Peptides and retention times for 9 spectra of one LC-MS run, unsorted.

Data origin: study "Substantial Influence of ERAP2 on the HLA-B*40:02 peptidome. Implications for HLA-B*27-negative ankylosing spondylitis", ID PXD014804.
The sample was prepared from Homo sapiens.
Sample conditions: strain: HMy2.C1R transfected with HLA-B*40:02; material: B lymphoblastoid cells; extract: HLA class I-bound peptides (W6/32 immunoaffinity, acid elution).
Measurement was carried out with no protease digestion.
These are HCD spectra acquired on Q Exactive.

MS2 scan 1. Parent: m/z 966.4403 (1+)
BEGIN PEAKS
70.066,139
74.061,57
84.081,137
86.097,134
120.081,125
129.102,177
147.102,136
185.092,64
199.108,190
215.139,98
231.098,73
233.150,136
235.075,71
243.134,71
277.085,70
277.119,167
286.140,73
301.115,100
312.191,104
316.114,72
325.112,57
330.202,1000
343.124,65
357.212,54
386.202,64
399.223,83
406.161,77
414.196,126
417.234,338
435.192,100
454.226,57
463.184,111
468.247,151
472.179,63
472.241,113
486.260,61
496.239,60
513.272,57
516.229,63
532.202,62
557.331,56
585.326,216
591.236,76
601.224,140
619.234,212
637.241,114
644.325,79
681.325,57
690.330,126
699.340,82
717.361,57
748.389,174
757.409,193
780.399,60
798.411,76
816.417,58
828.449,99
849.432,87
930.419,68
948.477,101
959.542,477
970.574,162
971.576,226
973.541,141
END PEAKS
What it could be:
- FEEGSSPTL (prob. 99%)
Peaks accounted for:
BEGIN PEAKS
70.066,139 = imm. P
74.061,57 = imm. T
84.081,137 = n/a
86.097,134 = imm. L/I
120.081,125 = imm. F
129.102,177 = n/a
147.102,136 = n/a
185.092,64 = n/a
199.108,190 = n/a
215.139,98 = y2-H2O
231.098,73 = n/a
233.150,136 = y2
235.075,71 = n/a
243.134,71 = n/a
277.085,70 = n/a
277.119,167 = b2
286.140,73 = SPT internal
301.115,100 = n/a
312.191,104 = y3-H2O
316.114,72 = EEG internal
325.112,57 = n/a
330.202,1000 = y3
343.124,65 = n/a
357.212,54 = n/a
386.202,64 = n/a
399.223,83 = y4-H2O
406.161,77 = b3
414.196,126 = n/a
417.234,338 = y4
435.192,100 = n/a
454.226,57 = n/a
463.184,111 = b4
468.247,151 = n/a
472.179,63 = n/a
472.241,113 = n/a
486.260,61 = y5-H2O
496.239,60 = n/a
513.272,57 = n/a
516.229,63 = n/a
532.202,62 = b5-H2O
557.331,56 = n/a
585.326,216 = n/a
591.236,76 = n/a
601.224,140 = n/a
619.234,212 = b6-H2O
637.241,114 = b6
644.325,79 = n/a
681.325,57 = n/a
690.330,126 = y7
699.340,82 = n/a
717.361,57 = n/a
748.389,174 = n/a
757.409,193 = n/a
780.399,60 = n/a
798.411,76 = n/a
816.417,58 = n/a
828.449,99 = n/a
849.432,87 = n/a
930.419,68 = n/a
948.477,101 = n/a
959.542,477 = n/a
970.574,162 = n/a
971.576,226 = n/a
973.541,141 = n/a
END PEAKS
Probably mixed in: KEVDIYTV (1+, m/z 966.51): b3 357.212, b4 472.241, b5 585.326, b6 748.389, b7 849.432
Elution time: 56.2 minutes

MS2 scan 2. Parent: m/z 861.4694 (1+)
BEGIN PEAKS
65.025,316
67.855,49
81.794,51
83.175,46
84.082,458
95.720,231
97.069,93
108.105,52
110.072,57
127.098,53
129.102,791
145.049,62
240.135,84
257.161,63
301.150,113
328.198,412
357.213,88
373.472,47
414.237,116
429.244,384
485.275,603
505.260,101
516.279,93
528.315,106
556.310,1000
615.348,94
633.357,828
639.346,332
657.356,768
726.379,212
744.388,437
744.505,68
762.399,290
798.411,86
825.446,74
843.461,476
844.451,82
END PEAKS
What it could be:
- VEKGAATSV (prob. 99%)
Peaks accounted for:
BEGIN PEAKS
65.025,316 = n/a
67.855,49 = n/a
81.794,51 = n/a
83.175,46 = n/a
84.082,458 = imm. K-NH3
95.720,231 = n/a
97.069,93 = n/a
108.105,52 = n/a
110.072,57 = n/a
127.098,53 = n/a
129.102,791 = n/a
145.049,62 = n/a
240.135,84 = n/a
257.161,63 = KGA internal
301.150,113 = GAAT internal
328.198,412 = KGAA internal
357.213,88 = b3
373.472,47 = n/a
414.237,116 = b4
429.244,384 = n/a
485.275,603 = b5
505.260,101 = y6
516.279,93 = n/a
528.315,106 = a6
556.310,1000 = b6
615.348,94 = y7-H2O
633.357,828 = y7
639.346,332 = b7-H2O
657.356,768 = b7
726.379,212 = b8-H2O
744.388,437 = b8
744.505,68 = n/a
762.399,290 = y8
798.411,86 = n/a
825.446,74 = n/a
843.461,476 = parent-H2O
844.451,82 = n/a
END PEAKS
Elution time: 20.6 minutes

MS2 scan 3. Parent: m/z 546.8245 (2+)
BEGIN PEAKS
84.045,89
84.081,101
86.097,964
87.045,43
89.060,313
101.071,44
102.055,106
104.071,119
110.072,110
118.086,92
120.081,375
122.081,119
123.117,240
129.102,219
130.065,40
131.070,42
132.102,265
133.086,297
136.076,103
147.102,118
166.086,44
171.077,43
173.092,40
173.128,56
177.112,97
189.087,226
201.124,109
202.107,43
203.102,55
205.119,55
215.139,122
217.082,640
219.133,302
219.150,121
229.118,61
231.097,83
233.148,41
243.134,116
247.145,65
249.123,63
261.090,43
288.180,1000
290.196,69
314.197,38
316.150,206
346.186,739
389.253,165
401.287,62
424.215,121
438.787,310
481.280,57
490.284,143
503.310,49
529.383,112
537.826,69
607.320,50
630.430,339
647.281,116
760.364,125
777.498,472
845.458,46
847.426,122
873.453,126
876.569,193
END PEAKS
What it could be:
- SEVFTKIRL (prob. 99%)
Peaks accounted for:
BEGIN PEAKS
84.045,89 = imm. E-H2O
84.081,101 = imm. K-NH3
86.097,964 = imm. L/I
87.045,43 = n/a
89.060,313 = n/a
101.071,44 = n/a
102.055,106 = imm. E
104.071,119 = n/a
110.072,110 = n/a
118.086,92 = n/a
120.081,375 = imm. F
122.081,119 = n/a
123.117,240 = n/a
129.102,219 = n/a
130.065,40 = n/a
131.070,42 = n/a
132.102,265 = y1
133.086,297 = n/a
136.076,103 = n/a
147.102,118 = n/a
166.086,44 = n/a
171.077,43 = n/a
173.092,40 = n/a
173.128,56 = n/a
177.112,97 = n/a
189.087,226 = a2
201.124,109 = EV-CO internal
202.107,43 = n/a
203.102,55 = n/a
205.119,55 = n/a
215.139,122 = n/a
217.082,640 = b2
219.133,302 = n/a
219.150,121 = VF-CO internal
229.118,61 = EV internal
231.097,83 = n/a
233.148,41 = n/a
243.134,116 = n/a
247.145,65 = VF internal
249.123,63 = FT internal
261.090,43 = n/a
288.180,1000 = n/a
290.196,69 = n/a
314.197,38 = n/a
316.150,206 = b3
346.186,739 = n/a
389.253,165 = y6++
401.287,62 = y3
424.215,121 = n/a
438.787,310 = y7++
481.280,57 = b8++
490.284,143 = n/a
503.310,49 = y8++
529.383,112 = y4
537.826,69 = n/a
607.320,50 = n/a
630.430,339 = y5
647.281,116 = n/a
760.364,125 = n/a
777.498,472 = y6
845.458,46 = n/a
847.426,122 = n/a
873.453,126 = n/a
876.569,193 = y7
END PEAKS
Elution time: 67.3 minutes

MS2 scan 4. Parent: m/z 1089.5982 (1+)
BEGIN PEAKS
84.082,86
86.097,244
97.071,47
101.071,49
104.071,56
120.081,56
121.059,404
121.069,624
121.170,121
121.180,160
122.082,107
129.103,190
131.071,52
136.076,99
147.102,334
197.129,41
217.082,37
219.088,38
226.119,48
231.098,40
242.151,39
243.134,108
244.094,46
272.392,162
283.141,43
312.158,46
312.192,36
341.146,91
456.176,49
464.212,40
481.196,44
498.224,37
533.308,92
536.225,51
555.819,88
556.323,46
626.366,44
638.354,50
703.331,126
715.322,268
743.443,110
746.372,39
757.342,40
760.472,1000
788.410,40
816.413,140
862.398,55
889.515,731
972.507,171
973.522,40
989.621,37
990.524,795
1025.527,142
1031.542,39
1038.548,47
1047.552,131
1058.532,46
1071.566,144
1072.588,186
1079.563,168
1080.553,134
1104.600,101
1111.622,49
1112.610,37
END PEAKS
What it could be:
- AEEPIYIRV (prob. 99%)
Peaks accounted for:
BEGIN PEAKS
84.082,86 = n/a
86.097,244 = imm. L/I
97.071,47 = n/a
101.071,49 = n/a
104.071,56 = n/a
120.081,56 = n/a
121.059,404 = n/a
121.069,624 = n/a
121.170,121 = n/a
121.180,160 = n/a
122.082,107 = n/a
129.103,190 = n/a
131.071,52 = n/a
136.076,99 = imm. Y
147.102,334 = n/a
197.129,41 = n/a
217.082,37 = n/a
219.088,38 = n/a
226.119,48 = n/a
231.098,40 = n/a
242.151,39 = n/a
243.134,108 = n/a
244.094,46 = n/a
272.392,162 = n/a
283.141,43 = n/a
312.158,46 = n/a
312.192,36 = n/a
341.146,91 = n/a
456.176,49 = n/a
464.212,40 = n/a
481.196,44 = n/a
498.224,37 = n/a
533.308,92 = y4-NH3
536.225,51 = n/a
555.819,88 = n/a
556.323,46 = n/a
626.366,44 = n/a
638.354,50 = n/a
703.331,126 = b6
715.322,268 = n/a
743.443,110 = y6-NH3
746.372,39 = n/a
757.342,40 = n/a
760.472,1000 = y6
788.410,40 = n/a
816.413,140 = b7
862.398,55 = n/a
889.515,731 = y7
972.507,171 = b8
973.522,40 = n/a
989.621,37 = n/a
990.524,795 = n/a
1025.527,142 = n/a
1031.542,39 = n/a
1038.548,47 = n/a
1047.552,131 = n/a
1058.532,46 = n/a
1071.566,144 = n/a
1072.588,186 = n/a
1079.563,168 = n/a
1080.553,134 = n/a
1104.600,101 = n/a
1111.622,49 = n/a
1112.610,37 = n/a
END PEAKS
Elution time: 72.2 minutes

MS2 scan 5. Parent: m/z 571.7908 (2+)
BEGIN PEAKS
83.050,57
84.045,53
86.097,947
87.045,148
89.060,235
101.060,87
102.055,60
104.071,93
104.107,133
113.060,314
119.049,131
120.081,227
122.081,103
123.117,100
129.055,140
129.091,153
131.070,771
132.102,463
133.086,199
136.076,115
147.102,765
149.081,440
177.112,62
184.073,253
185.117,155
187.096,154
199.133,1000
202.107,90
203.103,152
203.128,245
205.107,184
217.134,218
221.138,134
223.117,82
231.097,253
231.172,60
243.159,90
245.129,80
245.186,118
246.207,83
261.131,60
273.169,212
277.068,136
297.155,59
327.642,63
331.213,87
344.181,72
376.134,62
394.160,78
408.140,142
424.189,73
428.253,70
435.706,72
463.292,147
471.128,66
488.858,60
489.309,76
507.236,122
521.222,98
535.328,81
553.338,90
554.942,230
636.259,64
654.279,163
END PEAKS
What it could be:
- TEYLM(ox)PFLL (prob. 90%)
Peaks accounted for:
BEGIN PEAKS
83.050,57 = n/a
84.045,53 = imm. E-H2O
86.097,947 = imm. L/I
87.045,148 = n/a
89.060,235 = n/a
101.060,87 = n/a
102.055,60 = imm. E
104.071,93 = n/a
104.107,133 = n/a
113.060,314 = n/a
119.049,131 = n/a
120.081,227 = imm. F
122.081,103 = n/a
123.117,100 = n/a
129.055,140 = n/a
129.091,153 = n/a
131.070,771 = n/a
132.102,463 = y1
133.086,199 = n/a
136.076,115 = imm. Y
147.102,765 = n/a
149.081,440 = n/a
177.112,62 = n/a
184.073,253 = n/a
185.117,155 = n/a
187.096,154 = n/a
199.133,1000 = n/a
202.107,90 = n/a
203.103,152 = a2
203.128,245 = n/a
205.107,184 = n/a
217.134,218 = n/a
221.138,134 = n/a
223.117,82 = n/a
231.097,253 = b2
231.172,60 = n/a
243.159,90 = n/a
245.129,80 = n/a
245.186,118 = y2
246.207,83 = n/a
261.131,60 = n/a
273.169,212 = n/a
277.068,136 = n/a
297.155,59 = n/a
327.642,63 = n/a
331.213,87 = n/a
344.181,72 = n/a
376.134,62 = n/a
394.160,78 = b3
408.140,142 = n/a
424.189,73 = YLM(ox) internal
428.253,70 = n/a
435.706,72 = n/a
463.292,147 = n/a
471.128,66 = n/a
488.858,60 = n/a
489.309,76 = y4
507.236,122 = n/a
521.222,98 = n/a
535.328,81 = n/a
553.338,90 = n/a
554.942,230 = n/a
636.259,64 = n/a
654.279,163 = b5
END PEAKS
Elution time: 110.6 minutes

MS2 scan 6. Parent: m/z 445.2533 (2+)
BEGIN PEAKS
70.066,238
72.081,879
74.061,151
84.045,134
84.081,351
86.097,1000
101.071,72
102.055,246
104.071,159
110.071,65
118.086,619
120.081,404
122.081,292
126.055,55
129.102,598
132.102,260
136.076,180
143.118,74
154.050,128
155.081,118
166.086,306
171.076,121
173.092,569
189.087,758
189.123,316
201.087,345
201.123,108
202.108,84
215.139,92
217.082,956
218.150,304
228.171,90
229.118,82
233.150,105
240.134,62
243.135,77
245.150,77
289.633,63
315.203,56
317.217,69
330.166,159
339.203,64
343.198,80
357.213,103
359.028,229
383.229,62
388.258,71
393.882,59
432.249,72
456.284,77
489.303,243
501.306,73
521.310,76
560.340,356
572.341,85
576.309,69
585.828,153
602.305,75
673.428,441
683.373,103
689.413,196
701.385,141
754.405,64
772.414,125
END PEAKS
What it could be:
- SELATAVKA (prob. 99%)
Peaks accounted for:
BEGIN PEAKS
70.066,238 = n/a
72.081,879 = imm. V
74.061,151 = imm. T
84.045,134 = imm. E-H2O
84.081,351 = imm. K-NH3
86.097,1000 = imm. L/I
101.071,72 = n/a
102.055,246 = imm. E
104.071,159 = n/a
110.071,65 = n/a
118.086,619 = n/a
120.081,404 = n/a
122.081,292 = n/a
126.055,55 = n/a
129.102,598 = n/a
132.102,260 = n/a
136.076,180 = n/a
143.118,74 = n/a
154.050,128 = n/a
155.081,118 = n/a
166.086,306 = n/a
171.076,121 = n/a
173.092,569 = n/a
189.087,758 = a2
189.123,316 = n/a
201.087,345 = n/a
201.123,108 = y2-NH3
202.108,84 = n/a
215.139,92 = n/a
217.082,956 = b2
218.150,304 = y2
228.171,90 = n/a
229.118,82 = n/a
233.150,105 = n/a
240.134,62 = n/a
243.135,77 = n/a
245.150,77 = n/a
289.633,63 = n/a
315.203,56 = n/a
317.217,69 = y3
330.166,159 = b3
339.203,64 = n/a
343.198,80 = ATAV internal
357.213,103 = LATA internal
359.028,229 = n/a
383.229,62 = n/a
388.258,71 = y4
393.882,59 = n/a
432.249,72 = n/a
456.284,77 = n/a
489.303,243 = y5
501.306,73 = n/a
521.310,76 = n/a
560.340,356 = y6
572.341,85 = n/a
576.309,69 = n/a
585.828,153 = n/a
602.305,75 = n/a
673.428,441 = y7
683.373,103 = n/a
689.413,196 = n/a
701.385,141 = n/a
754.405,64 = n/a
772.414,125 = n/a
END PEAKS
Elution time: 39.1 minutes

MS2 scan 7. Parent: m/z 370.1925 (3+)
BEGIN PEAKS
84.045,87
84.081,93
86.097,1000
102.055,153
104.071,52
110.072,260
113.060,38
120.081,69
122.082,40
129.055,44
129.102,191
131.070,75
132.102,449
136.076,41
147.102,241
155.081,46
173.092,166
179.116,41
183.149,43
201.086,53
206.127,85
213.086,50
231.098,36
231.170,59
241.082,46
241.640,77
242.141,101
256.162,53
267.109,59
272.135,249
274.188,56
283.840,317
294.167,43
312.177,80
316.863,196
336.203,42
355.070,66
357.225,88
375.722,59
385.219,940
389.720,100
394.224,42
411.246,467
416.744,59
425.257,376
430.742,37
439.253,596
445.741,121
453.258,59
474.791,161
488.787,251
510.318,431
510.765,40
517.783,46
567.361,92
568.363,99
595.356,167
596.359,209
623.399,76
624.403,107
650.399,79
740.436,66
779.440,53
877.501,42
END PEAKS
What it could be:
- AEEESFRKL (prob. 99%)
Peaks accounted for:
BEGIN PEAKS
84.045,87 = imm. E-H2O
84.081,93 = imm. K-NH3
86.097,1000 = imm. L/I
102.055,153 = imm. E
104.071,52 = n/a
110.072,260 = n/a
113.060,38 = n/a
120.081,69 = imm. F
122.082,40 = n/a
129.055,44 = n/a
129.102,191 = n/a
131.070,75 = n/a
132.102,449 = y1
136.076,41 = n/a
147.102,241 = n/a
155.081,46 = n/a
173.092,166 = a2
179.116,41 = n/a
183.149,43 = n/a
201.086,53 = b2
206.127,85 = n/a
213.086,50 = n/a
231.098,36 = n/a
231.170,59 = n/a
241.082,46 = n/a
241.640,77 = n/a
242.141,101 = n/a
256.162,53 = n/a
267.109,59 = n/a
272.135,249 = n/a
274.188,56 = n/a
283.840,317 = n/a
294.167,43 = n/a
312.177,80 = n/a
316.863,196 = n/a
336.203,42 = n/a
355.070,66 = n/a
357.225,88 = n/a
375.722,59 = n/a
385.219,940 = n/a
389.720,100 = n/a
394.224,42 = n/a
411.246,467 = n/a
416.744,59 = n/a
425.257,376 = n/a
430.742,37 = n/a
439.253,596 = n/a
445.741,121 = y7-H2O++
453.258,59 = n/a
474.791,161 = n/a
488.787,251 = n/a
510.318,431 = n/a
510.765,40 = n/a
517.783,46 = n/a
567.361,92 = n/a
568.363,99 = n/a
595.356,167 = n/a
596.359,209 = n/a
623.399,76 = n/a
624.403,107 = n/a
650.399,79 = y5
740.436,66 = n/a
779.440,53 = y6
877.501,42 = n/a
END PEAKS
Probably mixed in: RDIPIVHRV (3+, m/z 368.89): b2 272.135, y2 274.188, b3 385.219, y3 411.246, y4 510.318, b5 595.356, y5 623.399
Elution time: 40.7 minutes

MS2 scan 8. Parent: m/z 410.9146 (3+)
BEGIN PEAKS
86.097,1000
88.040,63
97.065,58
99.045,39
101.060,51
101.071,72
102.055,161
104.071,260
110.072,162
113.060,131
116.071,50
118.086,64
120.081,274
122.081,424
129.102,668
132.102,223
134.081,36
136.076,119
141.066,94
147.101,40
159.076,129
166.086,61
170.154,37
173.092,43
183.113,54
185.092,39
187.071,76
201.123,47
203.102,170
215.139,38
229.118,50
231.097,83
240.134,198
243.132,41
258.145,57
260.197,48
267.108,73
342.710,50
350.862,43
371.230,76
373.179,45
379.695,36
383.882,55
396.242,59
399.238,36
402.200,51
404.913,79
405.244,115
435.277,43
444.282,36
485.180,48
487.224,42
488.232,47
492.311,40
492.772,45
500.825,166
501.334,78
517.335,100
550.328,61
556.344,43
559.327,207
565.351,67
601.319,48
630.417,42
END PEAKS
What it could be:
- TEKELLKEKI (prob. 99%)
Peaks accounted for:
BEGIN PEAKS
86.097,1000 = imm. L/I
88.040,63 = n/a
97.065,58 = n/a
99.045,39 = n/a
101.060,51 = n/a
101.071,72 = n/a
102.055,161 = imm. E
104.071,260 = n/a
110.072,162 = n/a
113.060,131 = n/a
116.071,50 = n/a
118.086,64 = n/a
120.081,274 = n/a
122.081,424 = n/a
129.102,668 = n/a
132.102,223 = y1
134.081,36 = n/a
136.076,119 = n/a
141.066,94 = n/a
147.101,40 = n/a
159.076,129 = n/a
166.086,61 = n/a
170.154,37 = n/a
173.092,43 = n/a
183.113,54 = n/a
185.092,39 = n/a
187.071,76 = n/a
201.123,47 = n/a
203.102,170 = a2
215.139,38 = n/a
229.118,50 = n/a
231.097,83 = b2
240.134,198 = n/a
243.132,41 = n/a
258.145,57 = n/a
260.197,48 = y2
267.108,73 = n/a
342.710,50 = n/a
350.862,43 = n/a
371.230,76 = y3-H2O
373.179,45 = n/a
379.695,36 = n/a
383.882,55 = n/a
396.242,59 = n/a
399.238,36 = n/a
402.200,51 = n/a
404.913,79 = parent-H2O+++
405.244,115 = parent-NH3+++
435.277,43 = n/a
444.282,36 = n/a
485.180,48 = n/a
487.224,42 = n/a
488.232,47 = b4
492.311,40 = y8-NH3++
492.772,45 = n/a
500.825,166 = y8++
501.334,78 = n/a
517.335,100 = y4
550.328,61 = b9++
556.344,43 = y9-H2O++
559.327,207 = n/a
565.351,67 = y9++
601.319,48 = b5
630.417,42 = y5
END PEAKS
Elution time: 41.0 minutes

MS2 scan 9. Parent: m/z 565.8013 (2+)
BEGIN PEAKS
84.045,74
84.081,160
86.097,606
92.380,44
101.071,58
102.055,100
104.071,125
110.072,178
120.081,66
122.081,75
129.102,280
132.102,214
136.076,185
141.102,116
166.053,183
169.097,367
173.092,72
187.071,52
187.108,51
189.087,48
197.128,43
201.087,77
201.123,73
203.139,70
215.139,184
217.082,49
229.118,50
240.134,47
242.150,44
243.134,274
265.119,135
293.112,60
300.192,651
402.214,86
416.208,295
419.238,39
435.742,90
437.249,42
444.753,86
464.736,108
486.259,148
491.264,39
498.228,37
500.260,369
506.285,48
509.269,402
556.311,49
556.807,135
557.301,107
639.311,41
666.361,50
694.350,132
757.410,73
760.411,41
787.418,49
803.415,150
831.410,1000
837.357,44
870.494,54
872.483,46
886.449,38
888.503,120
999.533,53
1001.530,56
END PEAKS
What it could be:
- (pyro)-QETRPVHPAL (prob. 99%)
Peaks accounted for:
BEGIN PEAKS
84.045,74 = a1
84.081,160 = n/a
86.097,606 = imm. L/I
92.380,44 = n/a
101.071,58 = imm. Q
102.055,100 = imm. E
104.071,125 = n/a
110.072,178 = imm. H
120.081,66 = n/a
122.081,75 = n/a
129.102,280 = n/a
132.102,214 = y1
136.076,185 = n/a
141.102,116 = PA-CO internal
166.053,183 = n/a
169.097,367 = PA internal
173.092,72 = n/a
187.071,52 = n/a
187.108,51 = n/a
189.087,48 = n/a
197.128,43 = PV internal
201.087,77 = n/a
201.123,73 = n/a
203.139,70 = y2
215.139,184 = n/a
217.082,49 = n/a
229.118,50 = n/a
240.134,47 = n/a
242.150,44 = n/a
243.134,274 = n/a
265.119,135 = n/a
293.112,60 = n/a
300.192,651 = y3
402.214,86 = n/a
416.208,295 = b7++
419.238,39 = y4-H2O
435.742,90 = n/a
437.249,42 = y4
444.753,86 = n/a
464.736,108 = b8++
486.259,148 = n/a
491.264,39 = n/a
498.228,37 = b4
500.260,369 = n/a
506.285,48 = n/a
509.269,402 = n/a
556.311,49 = n/a
556.807,135 = n/a
557.301,107 = n/a
639.311,41 = n/a
666.361,50 = a6
694.350,132 = b6
757.410,73 = n/a
760.411,41 = n/a
787.418,49 = n/a
803.415,150 = a7
831.410,1000 = b7
837.357,44 = n/a
870.494,54 = n/a
872.483,46 = n/a
886.449,38 = n/a
888.503,120 = n/a
999.533,53 = n/a
1001.530,56 = n/a
END PEAKS
Elution time: 45.9 minutes